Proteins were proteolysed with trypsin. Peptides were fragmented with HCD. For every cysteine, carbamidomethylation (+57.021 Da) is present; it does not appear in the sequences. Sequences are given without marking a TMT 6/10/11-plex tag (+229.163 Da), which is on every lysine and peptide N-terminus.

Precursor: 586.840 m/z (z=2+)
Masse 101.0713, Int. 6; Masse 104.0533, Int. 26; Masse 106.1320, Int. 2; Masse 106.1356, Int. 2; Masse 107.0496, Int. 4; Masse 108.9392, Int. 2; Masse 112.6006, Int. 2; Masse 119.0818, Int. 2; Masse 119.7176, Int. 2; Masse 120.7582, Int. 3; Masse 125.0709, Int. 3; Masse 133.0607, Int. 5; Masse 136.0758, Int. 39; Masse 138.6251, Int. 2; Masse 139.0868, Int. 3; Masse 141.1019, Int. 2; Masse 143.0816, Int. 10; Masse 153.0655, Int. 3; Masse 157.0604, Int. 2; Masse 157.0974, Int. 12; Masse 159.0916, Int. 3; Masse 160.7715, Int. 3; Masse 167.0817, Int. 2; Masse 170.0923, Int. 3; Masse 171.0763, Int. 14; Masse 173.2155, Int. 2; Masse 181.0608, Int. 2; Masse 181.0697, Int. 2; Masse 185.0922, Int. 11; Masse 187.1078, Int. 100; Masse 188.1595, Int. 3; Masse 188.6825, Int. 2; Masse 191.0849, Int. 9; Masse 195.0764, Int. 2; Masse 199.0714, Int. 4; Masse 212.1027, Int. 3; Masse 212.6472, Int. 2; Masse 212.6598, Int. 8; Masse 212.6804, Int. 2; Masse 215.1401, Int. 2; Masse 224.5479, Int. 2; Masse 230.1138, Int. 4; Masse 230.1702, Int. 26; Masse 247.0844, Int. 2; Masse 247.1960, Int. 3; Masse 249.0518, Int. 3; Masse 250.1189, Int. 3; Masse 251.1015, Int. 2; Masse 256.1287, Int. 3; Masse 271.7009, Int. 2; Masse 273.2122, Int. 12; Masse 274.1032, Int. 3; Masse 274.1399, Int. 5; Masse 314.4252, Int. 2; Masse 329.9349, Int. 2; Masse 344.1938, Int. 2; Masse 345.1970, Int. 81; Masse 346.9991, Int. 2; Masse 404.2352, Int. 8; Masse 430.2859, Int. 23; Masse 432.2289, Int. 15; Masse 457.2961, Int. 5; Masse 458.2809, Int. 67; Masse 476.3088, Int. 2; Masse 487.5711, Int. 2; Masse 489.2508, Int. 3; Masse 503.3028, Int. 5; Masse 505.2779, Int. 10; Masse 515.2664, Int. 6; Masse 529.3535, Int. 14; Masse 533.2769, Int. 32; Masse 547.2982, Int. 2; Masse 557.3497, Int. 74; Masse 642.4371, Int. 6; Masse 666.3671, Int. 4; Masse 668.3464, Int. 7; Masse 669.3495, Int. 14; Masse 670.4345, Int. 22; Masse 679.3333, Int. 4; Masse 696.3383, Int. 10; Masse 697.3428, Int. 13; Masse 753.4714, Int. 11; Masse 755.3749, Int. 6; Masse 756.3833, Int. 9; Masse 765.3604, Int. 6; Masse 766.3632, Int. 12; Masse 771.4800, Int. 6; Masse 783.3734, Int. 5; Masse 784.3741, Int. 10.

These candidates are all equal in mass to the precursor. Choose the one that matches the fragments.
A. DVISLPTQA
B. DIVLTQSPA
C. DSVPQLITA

B
A count of matched b and y ions gives 2 for A, 7 for B and 2 for C.

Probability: 99%
What each peak is:
| m/z | ion |
|---|---|
| 101.0713 | imm Q |
| 157.0974 | internal-SP-CO |
| 167.0817 | internal-SP-H2O |
| 185.0922 | internal-SP |
| 187.1078 | y2 |
| 212.1027 | internal-TQ-H2O |
| 215.1401 | internal-LT |
| 230.1138 | internal-TQ |
| 230.1702 | whole tag |
| 256.1287 | y3-H2O |
| 274.1399 | y3 |
| 345.1970 | b1 |
| 430.2859 | a2 |
| 458.2809 | b2 |
| 529.3535 | a3 |
| 557.3497 | b3 |
| 642.4371 | a4 |
| 670.4345 | b4 |
| 753.4714 | b5-H2O |
| 771.4800 | b5 |